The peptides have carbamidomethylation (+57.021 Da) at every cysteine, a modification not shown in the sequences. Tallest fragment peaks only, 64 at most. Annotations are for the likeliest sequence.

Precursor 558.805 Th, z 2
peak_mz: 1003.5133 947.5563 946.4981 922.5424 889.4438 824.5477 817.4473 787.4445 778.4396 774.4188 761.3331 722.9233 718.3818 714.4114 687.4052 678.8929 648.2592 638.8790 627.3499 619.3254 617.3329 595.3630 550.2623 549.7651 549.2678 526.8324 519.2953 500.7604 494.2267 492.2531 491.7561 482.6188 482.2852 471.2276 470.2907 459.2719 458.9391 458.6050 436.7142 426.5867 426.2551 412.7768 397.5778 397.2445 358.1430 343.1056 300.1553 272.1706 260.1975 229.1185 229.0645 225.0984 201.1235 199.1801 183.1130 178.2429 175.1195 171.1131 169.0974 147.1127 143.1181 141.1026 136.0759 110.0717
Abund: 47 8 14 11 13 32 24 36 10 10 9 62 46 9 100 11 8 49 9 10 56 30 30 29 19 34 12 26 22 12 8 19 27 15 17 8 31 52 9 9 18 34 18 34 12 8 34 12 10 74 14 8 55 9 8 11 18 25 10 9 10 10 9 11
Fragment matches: 147.1127 (y1 +K) | 260.1975 (y2 +L) | 617.3329 (y5 +PME) | 718.3818 (y6 +T) | 817.4473 (y7 +V) | 946.4981 (y8 +E) | 1003.5133 (y9 +G) | 171.1131 (b2 +LG) | 300.1553 (b3 +E) | 143.1181 (a2)
Proposed peptides:
1) LGEVTPMELK: 99%
PTMs: none | Monoisotopic mass: 1115.5896 Da | Bonds covered: 7 of 9 | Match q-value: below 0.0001 | Protein: SLH domain-containing protein (Moth_2145, Q2RGK4)

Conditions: The sample analysed here came from Moorella thermoacetica ATCC 39073. Sample conditions: strain: ATCC 39073. The digesting enzyme was trypsin. Tandem mass spectra were obtained on Orbitrap Fusion Lumos by means of HCD fragmentation.